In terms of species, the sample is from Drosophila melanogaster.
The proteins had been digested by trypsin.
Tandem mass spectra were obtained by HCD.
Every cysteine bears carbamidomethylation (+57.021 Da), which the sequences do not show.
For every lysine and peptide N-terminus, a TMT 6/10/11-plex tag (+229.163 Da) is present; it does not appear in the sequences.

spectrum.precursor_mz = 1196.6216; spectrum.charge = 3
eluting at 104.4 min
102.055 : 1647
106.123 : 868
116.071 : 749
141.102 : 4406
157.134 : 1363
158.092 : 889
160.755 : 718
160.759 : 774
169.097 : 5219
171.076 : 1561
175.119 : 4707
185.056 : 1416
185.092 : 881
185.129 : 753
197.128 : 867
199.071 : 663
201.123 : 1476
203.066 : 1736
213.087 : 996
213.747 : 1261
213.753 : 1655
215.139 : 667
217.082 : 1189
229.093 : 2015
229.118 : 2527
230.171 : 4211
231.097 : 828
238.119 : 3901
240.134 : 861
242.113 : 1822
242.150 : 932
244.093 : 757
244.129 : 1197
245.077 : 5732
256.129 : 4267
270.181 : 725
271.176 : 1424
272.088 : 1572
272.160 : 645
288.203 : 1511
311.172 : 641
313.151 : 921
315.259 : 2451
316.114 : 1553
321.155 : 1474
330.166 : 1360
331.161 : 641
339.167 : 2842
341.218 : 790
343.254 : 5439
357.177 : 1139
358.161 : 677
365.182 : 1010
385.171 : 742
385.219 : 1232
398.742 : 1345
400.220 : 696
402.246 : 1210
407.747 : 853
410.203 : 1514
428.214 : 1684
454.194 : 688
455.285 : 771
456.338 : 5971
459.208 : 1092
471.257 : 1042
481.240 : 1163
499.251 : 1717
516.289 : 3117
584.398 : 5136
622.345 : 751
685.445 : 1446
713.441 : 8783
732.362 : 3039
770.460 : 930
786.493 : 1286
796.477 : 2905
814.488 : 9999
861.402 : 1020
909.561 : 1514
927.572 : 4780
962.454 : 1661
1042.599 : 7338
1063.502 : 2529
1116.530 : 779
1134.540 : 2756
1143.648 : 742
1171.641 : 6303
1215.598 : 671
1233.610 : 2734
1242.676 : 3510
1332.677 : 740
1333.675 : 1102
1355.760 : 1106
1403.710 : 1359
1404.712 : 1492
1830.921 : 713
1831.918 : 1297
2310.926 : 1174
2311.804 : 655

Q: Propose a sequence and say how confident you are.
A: LLQETIDEALSDSLPASTAAVVATTESENNIR
Match probability: 0.99
Other possibilities: none

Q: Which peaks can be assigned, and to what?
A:
* 814.488 = b5
* 713.441 = b4
* 1042.599 = b7
* 1171.641 = b8
* 456.338 = b2
* 245.077 = int. DE
* 343.254 = b1
* 169.097 = int. PA
* 584.398 = b3
* 927.572 = b6
* 175.119 = y1
* 141.102 = int. PA-28
* 256.129 = int. PAS
* 230.171 = tag ion
* 238.119 = int. PAS-18
* 1242.676 = b9
* 516.289 = y4
* 732.362 = y6
* 796.477 = b5-18
* 1134.540 = y10
* 1233.610 = y11
* 1063.502 = y9
* 229.118 = int. ID
* 315.259 = a1
* 229.093 = int. NN
* 203.066 = int. SD
* 499.251 = int. PASTAA
* 428.214 = int. PASTA
* 962.454 = y8
* 102.055 = imm(E)
* 316.114 = int. DEA
* 909.561 = b6-18
* 288.203 = y2
* 1404.712 = y13 13C
* 201.123 = int. LS
* 685.445 = a4
* 271.176 = y2-17
* 185.056 = int. SD-18
* 157.134 = int. AL-28
* 330.166 = int. TID
* 1403.710 = y13
* 1831.918 = y18 13C
* 786.493 = a5
* 385.219 = y3-17
* 402.246 = y3
* 244.129 = int. TAA
* 217.082 = int. ES
* 357.177 = int. PAST
* 1355.760 = b10
* 1333.675 = y12 13C
* 459.208 = int. ETID
* 861.402 = y7
* 213.087 = int. ET-18
* 242.150 = int. LQ
* 158.092 = y1-17
* 197.128 = int. TI-18
* 231.097 = int. ET
* 341.218 = int. AAVV
* 1116.530 = y10-18
* 244.093 = int. EN
* 185.129 = int. AL
* 1143.648 = a8
* 1332.677 = y12
* 270.181 = int. AVV
* 1830.921 = y18
* 358.161 = int. IDE
* 1215.598 = y11-18
* 215.139 = int. TI
* 199.071 = int. ES-18
* 272.160 = int. ALS
* 331.161 = int. ASTA